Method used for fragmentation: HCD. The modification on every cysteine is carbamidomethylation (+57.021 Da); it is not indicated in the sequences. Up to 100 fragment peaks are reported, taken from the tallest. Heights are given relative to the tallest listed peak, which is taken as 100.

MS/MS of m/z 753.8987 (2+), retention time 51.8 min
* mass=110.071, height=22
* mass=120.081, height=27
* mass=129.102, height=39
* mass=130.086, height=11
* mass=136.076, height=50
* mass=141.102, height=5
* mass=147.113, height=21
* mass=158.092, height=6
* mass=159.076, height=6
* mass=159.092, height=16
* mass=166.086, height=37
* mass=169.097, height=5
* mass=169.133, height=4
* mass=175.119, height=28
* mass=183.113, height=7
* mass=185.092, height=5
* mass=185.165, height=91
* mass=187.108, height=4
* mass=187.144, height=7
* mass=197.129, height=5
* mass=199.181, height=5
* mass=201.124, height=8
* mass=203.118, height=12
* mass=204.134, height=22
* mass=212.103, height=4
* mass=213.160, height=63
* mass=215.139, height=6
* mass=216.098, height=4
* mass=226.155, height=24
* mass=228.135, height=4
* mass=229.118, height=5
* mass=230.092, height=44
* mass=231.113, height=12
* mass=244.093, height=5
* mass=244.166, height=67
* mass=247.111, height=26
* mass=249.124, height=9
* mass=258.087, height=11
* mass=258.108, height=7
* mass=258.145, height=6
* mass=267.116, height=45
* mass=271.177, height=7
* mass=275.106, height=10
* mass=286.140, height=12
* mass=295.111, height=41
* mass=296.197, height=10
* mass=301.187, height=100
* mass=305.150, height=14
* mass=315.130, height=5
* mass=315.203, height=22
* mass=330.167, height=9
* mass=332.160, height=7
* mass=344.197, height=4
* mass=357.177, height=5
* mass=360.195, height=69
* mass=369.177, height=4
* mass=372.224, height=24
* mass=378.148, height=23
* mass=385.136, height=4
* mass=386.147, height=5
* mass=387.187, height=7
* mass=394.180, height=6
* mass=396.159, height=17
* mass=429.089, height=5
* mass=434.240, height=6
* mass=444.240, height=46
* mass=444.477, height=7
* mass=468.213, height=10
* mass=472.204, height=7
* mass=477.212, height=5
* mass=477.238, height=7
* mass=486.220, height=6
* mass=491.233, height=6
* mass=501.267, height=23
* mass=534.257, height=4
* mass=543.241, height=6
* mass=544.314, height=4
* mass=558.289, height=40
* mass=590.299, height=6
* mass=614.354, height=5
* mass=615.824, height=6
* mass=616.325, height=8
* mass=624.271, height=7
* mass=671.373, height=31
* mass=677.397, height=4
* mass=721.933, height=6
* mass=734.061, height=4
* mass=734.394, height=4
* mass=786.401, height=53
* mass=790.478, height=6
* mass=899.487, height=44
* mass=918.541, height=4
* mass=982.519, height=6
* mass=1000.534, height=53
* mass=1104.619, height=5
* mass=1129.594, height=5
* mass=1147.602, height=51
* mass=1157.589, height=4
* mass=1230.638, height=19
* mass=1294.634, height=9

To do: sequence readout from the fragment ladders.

The precursor ion (m/z 753.8987, charge 2+) has a neutral mass of 1505.783 Da.

From the C-terminus, the y series, with water plus one proton (19.018) as its origin:
y2 204.134: +185.116 = a gap (could be G + K, in either order)
y3 301.187: +97.053 = P
y4 372.224: +71.037 = A
y5 501.267: +129.043 = E
y6 558.289: +57.022 = G
y7 671.373: +113.084 = L/I
y8 786.401: +115.028 = D
y9 899.487: +113.086 = L/I
y10 1000.534: +101.047 = T
y11 1147.602: +147.068 = F
y12 1294.634: +147.032 = M(+15.99)
How far from the last y ion to MH+? 212.16 = a gap (could be L/I + V, in either order)

Here is the b series, read from the N-terminus and starting from a proton (1.007):
b2 213.160: +212.153 = a gap (could be L/I + V, in either order)
b3 360.195: +147.035 = M(+15.99)

What the steps support is (212.153 Da)M[+15.9949]FTLDLGEAP(185.116 Da); they leave the rest open. Read L as L or I.

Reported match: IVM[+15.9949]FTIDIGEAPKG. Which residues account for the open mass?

212.153 Da is IV, whose residues add up to 212.152.
185.116 Da is KG, whose residues add up to 185.116.
The peptide's calculated mass is 1505.780 Da.

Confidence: 0.99
Peaks accounted for: {"120.08": "immonium F", "141.10": "internal AP-28", "169.10": "internal AP", "185.17": "a2", "187.11": "y2-17", "187.14": "internal TI-28", "197.13": "internal TI-18", "201.12": "internal ID-28", "204.13": "y2", "213.16": "b2", "215.14": "internal TI", "226.16": "internal PK", "229.12": "internal ID", "231.11": "internal FT-18", "247.11": "internal VM[+15.9949]", "249.12": "internal FT", "258.11": "internal GEA", "267.12": "internal M[+15.9949]F-28", "286.14": "internal DIG", "295.11": "internal M[+15.9949]F", "296.20": "b3-64", "301.19": "y3", "330.17": "internal TID", "360.20": "b3", "372.22": "y4", "378.15": "internal M[+15.9949]FT-18", "394.18": "internal VM[+15.9949]F", "396.16": "internal M[+15.9949]FT", "477.24": "internal FTID", "501.27": "y5", "544.31": "b5-64", "558.29": "y6", "590.30": "b5-18", "671.37": "y7", "786.40": "y8", "899.49": "y9", "982.52": "y10-18", "1000.53": "y10", "1129.59": "y11-18", "1147.60": "y11", "1230.64": "y12-64", "1294.63": "y12"}